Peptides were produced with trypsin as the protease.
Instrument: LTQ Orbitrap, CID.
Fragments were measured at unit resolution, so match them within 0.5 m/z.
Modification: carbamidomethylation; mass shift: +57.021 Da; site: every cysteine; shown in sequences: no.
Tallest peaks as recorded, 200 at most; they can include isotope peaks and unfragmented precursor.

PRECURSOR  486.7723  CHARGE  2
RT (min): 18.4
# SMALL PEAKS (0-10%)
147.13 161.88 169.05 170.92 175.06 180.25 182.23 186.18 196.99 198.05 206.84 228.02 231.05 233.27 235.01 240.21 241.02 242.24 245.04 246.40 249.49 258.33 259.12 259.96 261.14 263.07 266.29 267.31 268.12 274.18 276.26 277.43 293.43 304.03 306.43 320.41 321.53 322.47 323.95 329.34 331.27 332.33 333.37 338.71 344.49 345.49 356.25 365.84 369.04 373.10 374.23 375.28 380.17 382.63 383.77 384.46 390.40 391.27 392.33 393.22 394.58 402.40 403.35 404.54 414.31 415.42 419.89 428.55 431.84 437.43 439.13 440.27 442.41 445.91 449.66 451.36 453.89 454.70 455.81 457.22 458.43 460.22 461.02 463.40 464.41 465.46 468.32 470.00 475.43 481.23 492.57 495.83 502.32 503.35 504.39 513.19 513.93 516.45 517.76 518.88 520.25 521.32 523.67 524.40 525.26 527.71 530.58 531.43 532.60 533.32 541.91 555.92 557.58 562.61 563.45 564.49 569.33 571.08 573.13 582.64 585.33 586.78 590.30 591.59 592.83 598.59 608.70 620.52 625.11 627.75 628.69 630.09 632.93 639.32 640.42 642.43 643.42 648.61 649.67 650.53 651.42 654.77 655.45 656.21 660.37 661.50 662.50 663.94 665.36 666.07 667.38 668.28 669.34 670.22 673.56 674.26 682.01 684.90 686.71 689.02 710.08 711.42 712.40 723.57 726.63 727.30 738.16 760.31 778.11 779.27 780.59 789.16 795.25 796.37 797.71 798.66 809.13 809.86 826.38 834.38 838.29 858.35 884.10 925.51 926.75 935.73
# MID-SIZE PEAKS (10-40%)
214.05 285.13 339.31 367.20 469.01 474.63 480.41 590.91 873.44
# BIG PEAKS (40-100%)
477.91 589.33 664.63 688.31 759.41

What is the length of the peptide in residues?
9 amino acid residues.

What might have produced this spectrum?
1. VNAVEDVVK, 99%

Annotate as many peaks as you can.
y7 at 759.41; y5 at 589.33; y6 at 688.31; precursor-H2O(2+) at 477.91; b2 at 214.05; b3 at 285.13; b4-NH3 at 367.20; y8 at 873.44; y4 at 460.22; b2-NH3 at 196.99; b8 at 826.38; a4 at 356.25; y5 iso1 at 590.30; b7 at 727.30; b5 at 513.19; y7 iso1 at 760.31

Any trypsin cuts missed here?
The peptide contains none.

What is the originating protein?
Polyribonucleotide nucleotidyltransferase (pnp, A0A1F2PEK1, Acetobacterium wieringae), residues 655 to 663.

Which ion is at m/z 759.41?
m/z 759.41 represents y7, namely the last 7 residues (AVEDVVK), charge 1+.